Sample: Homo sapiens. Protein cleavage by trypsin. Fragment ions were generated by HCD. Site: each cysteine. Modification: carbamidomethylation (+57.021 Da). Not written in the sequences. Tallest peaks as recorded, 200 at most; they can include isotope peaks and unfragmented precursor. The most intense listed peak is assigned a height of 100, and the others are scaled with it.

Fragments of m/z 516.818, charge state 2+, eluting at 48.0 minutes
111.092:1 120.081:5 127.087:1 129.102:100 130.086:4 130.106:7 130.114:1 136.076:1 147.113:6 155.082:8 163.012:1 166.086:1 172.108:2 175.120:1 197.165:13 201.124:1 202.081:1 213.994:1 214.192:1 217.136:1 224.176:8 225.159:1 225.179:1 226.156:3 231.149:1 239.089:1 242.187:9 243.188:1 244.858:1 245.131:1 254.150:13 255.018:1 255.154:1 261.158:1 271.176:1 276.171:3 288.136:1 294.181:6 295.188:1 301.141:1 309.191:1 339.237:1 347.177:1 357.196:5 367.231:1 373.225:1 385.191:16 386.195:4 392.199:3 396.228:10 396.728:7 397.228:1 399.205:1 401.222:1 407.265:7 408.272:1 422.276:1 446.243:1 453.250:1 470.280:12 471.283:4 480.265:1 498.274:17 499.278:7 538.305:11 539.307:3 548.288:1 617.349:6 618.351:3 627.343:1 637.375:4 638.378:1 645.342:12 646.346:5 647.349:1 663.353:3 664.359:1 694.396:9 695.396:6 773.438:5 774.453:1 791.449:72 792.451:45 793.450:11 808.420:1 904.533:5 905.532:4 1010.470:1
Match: KLPGVMLFK [0.99]
PTMs: none; Formula: C50H85N11O10S; Explained intensity: 85%; Protein's organism: Homo sapiens; Observed mass: 1031.621 Da
Fragment annotation: 120.08 (F immonium), 127.09 (int(PG-CO)), 129.10 (y1-H2O+), 130.09 (y1-NH3+), 130.11 (y1-H2O+ M+1), 147.11 (y1+), 155.08 (int(PG)), 214.19 (a2+), 217.14 (int(ML-CO)), 224.18 (b2-H2O+), 225.16 (b2-NH3+), 225.18 (b2-H2O+ M+1), 242.19 (b2+), 243.19 (b2+ M+1), 245.13 (int(ML)), 254.15 (int(PGV)), 255.15 (int(PGV) M+1), 261.16 (int(LF)), 276.17 (y2-H2O+), 288.14 (int(GVM)), 294.18 (y2+), 295.19 (y2+ M+1), 339.24 (b3+), 367.23 (int(LPGV)), 385.19 (int(PGVM)), 386.20 (int(PGVM) M+1), 392.20 (int(MLF)), 396.23 (y7++), 396.73 (y7++ M+1), 397.23 (y7++ M+2), 401.22 (int(GVML)), 407.27 (y3+), 408.27 (y3+ M+1), 498.27 (int(PGVML)), 499.28 (int(PGVML) M+1), 538.31 (y4+), 539.31 (y4+ M+1), 637.38 (y5+), 638.38 (y5+ M+1), 645.34 (int(PGVMLF)), 646.35 (int(PGVMLF) M+1), 647.35 (int(PGVMLF) M+2), 694.40 (y6+), 695.40 (y6+ M+1), 791.45 (y7+), 792.45 (y7+ M+1), 793.45 (y7+ M+2), 904.53 (y8+), 905.53 (y8+ M+1)